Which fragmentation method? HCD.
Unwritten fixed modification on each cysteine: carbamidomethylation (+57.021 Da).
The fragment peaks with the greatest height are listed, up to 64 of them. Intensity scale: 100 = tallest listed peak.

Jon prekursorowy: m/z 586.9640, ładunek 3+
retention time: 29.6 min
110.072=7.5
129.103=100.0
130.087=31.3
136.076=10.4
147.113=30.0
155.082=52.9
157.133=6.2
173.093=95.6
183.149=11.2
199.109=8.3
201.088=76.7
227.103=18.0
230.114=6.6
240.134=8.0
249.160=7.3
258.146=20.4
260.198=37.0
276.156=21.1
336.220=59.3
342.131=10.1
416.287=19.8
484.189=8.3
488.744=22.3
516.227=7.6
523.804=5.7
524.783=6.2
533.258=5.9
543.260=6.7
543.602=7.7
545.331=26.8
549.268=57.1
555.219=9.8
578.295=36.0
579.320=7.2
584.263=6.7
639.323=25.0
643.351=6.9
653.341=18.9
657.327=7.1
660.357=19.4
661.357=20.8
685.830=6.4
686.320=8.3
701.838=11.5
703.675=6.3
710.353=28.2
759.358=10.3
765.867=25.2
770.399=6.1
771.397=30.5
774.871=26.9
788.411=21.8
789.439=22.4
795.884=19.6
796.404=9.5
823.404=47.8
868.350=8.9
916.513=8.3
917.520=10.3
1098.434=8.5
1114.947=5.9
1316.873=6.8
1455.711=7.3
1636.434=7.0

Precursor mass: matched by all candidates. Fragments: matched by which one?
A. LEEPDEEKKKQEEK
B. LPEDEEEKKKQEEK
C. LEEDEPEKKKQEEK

Best fit: B
Matching the b and y ions to the spectrum gives 8 for A, 10 for B and 7 for C.

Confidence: firm, 99%
Peak identities:
| m/z | ion |
|---|---|
| 129.103 | y1-18 |
| 130.087 | y1-17 |
| 147.113 | y1 |
| 183.149 | a2 |
| 258.146 | y2-18 |
| 276.156 | y2 |
| 342.131 | int. PED |
| 516.227 | y4-17 |
| 523.804 | y8(2+) |
| 533.258 | y4 |
| 549.268 | y13(3+) |
| 579.320 | y9-18(2+) |
| 584.263 | b5 |
| 643.351 | y5-18 |
| 661.357 | y5 |
| 701.838 | y11-17(2+) |
| 710.353 | y11(2+) |
| 765.867 | y12-18(2+) |
| 774.871 | y12(2+) |
| 789.439 | y6 |
| 823.404 | y13(2+) |